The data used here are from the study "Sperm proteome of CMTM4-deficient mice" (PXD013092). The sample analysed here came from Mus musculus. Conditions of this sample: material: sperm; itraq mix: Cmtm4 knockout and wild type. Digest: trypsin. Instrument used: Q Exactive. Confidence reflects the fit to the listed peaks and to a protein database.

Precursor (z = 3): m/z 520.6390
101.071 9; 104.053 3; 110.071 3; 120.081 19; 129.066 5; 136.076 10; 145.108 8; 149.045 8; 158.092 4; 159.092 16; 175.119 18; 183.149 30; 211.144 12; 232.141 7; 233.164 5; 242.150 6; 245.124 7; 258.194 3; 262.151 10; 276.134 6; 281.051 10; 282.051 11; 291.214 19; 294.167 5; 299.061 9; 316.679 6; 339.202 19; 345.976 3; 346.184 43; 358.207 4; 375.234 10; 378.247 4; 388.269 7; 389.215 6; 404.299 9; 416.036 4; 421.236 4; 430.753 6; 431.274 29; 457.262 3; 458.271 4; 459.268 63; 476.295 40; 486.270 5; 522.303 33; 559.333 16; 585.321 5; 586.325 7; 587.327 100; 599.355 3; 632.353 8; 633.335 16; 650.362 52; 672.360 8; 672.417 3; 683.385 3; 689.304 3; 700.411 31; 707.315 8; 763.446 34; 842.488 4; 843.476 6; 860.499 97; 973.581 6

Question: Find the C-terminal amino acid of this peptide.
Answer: R, arginine.

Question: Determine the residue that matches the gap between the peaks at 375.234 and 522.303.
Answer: The spacing comes out at 147.069. That corresponds to phenylalanine (F), residue mass 147.068.

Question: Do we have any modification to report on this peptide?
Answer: Yes. Modification entry: an iTRAQ 4-plex tag on the N-terminus.

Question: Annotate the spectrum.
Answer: imm(Q) (101.071); imm(F) (120.081); tag ion (145.108); y1-NH3 (158.092); y1 (175.119); int(LP-CO) (183.149); int(LP) (211.144); b1 (232.141); int(LQ) (242.150); y2-NH3 (245.124); y2 (262.151); int(QF) (276.134); y5-H2O^2 (316.679); int(QLP) (339.202); b2 (346.184); y3-NH3 (358.207); y3 (375.234); int(LQF) (389.215); y7^2 (430.753); a3 (431.274); b3 (459.268); int(PLQF) (486.270); y4 (522.303); a4 (559.333); b4 (587.327); y10-NH3^2 (599.355); y5-H2O (632.353); y5-NH3 (633.335); y5 (650.362); a5 (672.417); b5-NH3 (683.385); b5 (700.411); y6 (763.446); y7-H2O (842.488); y7-NH3 (843.476); y7 (860.499); y8 (973.581)

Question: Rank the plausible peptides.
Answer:
1) (itraq4)-SNLQLPLQFLSR: 0.99

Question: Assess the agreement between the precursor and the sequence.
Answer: Calculated m/z 520.6390 implies an error of -0.1 ppm.

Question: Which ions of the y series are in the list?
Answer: y1, y2, y3, y4, y5, y6, y7 and y8.